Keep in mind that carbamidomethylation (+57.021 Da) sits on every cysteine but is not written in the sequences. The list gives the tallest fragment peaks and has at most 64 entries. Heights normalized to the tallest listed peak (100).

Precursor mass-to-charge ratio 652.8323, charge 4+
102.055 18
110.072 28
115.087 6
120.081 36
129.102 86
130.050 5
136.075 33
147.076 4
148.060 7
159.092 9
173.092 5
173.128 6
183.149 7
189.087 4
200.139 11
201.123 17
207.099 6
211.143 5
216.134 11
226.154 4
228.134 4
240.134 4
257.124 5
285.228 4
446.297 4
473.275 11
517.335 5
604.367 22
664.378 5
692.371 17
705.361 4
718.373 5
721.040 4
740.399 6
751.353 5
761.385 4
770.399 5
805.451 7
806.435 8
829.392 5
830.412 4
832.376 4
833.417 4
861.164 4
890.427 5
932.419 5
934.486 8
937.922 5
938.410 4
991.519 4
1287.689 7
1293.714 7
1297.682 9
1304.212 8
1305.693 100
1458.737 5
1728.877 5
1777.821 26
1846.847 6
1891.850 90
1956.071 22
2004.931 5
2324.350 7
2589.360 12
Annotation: 102.055 -> immonium E, 110.072 -> immonium H, 136.075 -> immonium Y, 173.092 -> b(2)+, 446.297 -> y(4)+, 473.275 -> y(9)++, 517.335 -> y(5)+, 604.367 -> y(6)+, 664.378 -> a(6)+, 692.371 -> b(6)+, 805.451 -> b(7)+, 829.392 -> y(15)-NH3++, 832.376 -> b(14)++, 934.486 -> b(8)+, 937.922 -> b(16)-NH3++, 991.519 -> b(9)+, 1777.821 -> b(15)+, 1891.850 -> b(16)+, 2004.931 -> b(17)+
Leading candidate: ATYRSLLEGQEDHYNNLSASKVL, almost certain, 99%
PTMs: none
Calculated monoisotopic mass: 2607.2929 Da
Precursor error: +2.8 ppm
Bonds covered: 11 of 22
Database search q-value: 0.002
Protein: Keratin, type I cytoskeletal 19 (KRT19, P08727)
Protein positions: 378-400
Protein's organism: Homo sapiens
Precursor neutral mass: 2607.300 Da

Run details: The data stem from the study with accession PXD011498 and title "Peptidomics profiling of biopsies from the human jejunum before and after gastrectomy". The sample material stems from Homo sapiens. Sample conditions: material: jejunum biopsy tissue; extract: peptides, guanidine HCl homogenate, acetonitrile precipitation, HLB solid phase extraction, reduced and alkylated. No enzymatic digestion preceded the measurement of these peptides. The measurements were made on Q Exactive.